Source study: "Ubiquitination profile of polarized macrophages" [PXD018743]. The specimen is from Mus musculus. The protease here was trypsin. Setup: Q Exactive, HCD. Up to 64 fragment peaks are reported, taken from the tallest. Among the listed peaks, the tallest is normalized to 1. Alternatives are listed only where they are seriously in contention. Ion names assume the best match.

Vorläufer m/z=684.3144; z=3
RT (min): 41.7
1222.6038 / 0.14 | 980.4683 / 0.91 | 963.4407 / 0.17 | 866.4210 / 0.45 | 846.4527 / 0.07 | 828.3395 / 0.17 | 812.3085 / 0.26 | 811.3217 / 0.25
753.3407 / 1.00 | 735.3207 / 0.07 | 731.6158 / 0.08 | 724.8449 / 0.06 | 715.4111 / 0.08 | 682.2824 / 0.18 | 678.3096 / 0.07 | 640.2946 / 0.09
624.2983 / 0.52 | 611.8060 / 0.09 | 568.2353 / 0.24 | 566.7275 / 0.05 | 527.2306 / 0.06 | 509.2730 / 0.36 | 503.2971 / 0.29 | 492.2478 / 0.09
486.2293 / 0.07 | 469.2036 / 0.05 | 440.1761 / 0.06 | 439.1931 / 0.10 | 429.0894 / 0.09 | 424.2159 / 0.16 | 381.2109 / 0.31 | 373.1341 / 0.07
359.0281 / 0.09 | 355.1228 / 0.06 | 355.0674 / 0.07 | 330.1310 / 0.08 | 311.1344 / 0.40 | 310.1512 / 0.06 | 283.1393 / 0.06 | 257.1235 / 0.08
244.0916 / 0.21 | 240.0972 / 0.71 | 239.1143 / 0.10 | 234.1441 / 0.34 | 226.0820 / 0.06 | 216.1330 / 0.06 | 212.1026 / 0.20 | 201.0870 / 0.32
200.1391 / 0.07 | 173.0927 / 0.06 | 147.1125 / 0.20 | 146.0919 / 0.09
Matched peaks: 147.11 -> y1 +K | 234.14 -> y2 +S | 381.21 -> y3 +F | 509.27 -> y4 +Q | 624.30 -> y5 +D | 753.34 -> y6 +E | 866.42 -> y7 +L | 980.47 -> y8 +N | 1222.60 -> y9 +K(gg) | 611.81 -> y9^2 | 257.12 -> b2 +QQ | 216.13 -> y2-18 | 492.25 -> y4-17 | 963.44 -> y8-17 | 239.11 -> b2-18 | 240.10 -> b2-17 | 310.15 -> b3-18 | 311.13 -> b3-17 | 439.19 -> b4-18 | 440.18 -> b4-17 | 568.24 -> b5-18 | 682.28 -> b6-18 | 811.32 -> b7-18 | 812.31 -> b7-17 | 527.23 -> b8-18^2 | 678.31 -> p-18^3 | 173.09 -> int AE-28 | 201.09 -> int AE | 226.08 -> int EN-18 | 244.09 -> int EN | 330.13 -> int AEE | 355.12 -> int EEN-18 | 373.13 -> int EEN | 486.23 -> int NEK(gg)
Ranked matches:
- QQAEENEK(gg)NLEDQFSK - very strong, 99%
Modifications: a diglycine remnant of ubiquitin on K8
Molecular formula: C84H131N25O35
Theoretical neutral mass: 2049.9239 Da
Precursor mass error: -1.3 ppm
Matched intensity: 82%
Bond coverage: 10 of 15
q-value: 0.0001
Protein match: Raftlin (Rftn1, Q6A0D4)
Species: Mus musculus
Observed mass: 2049.921 Da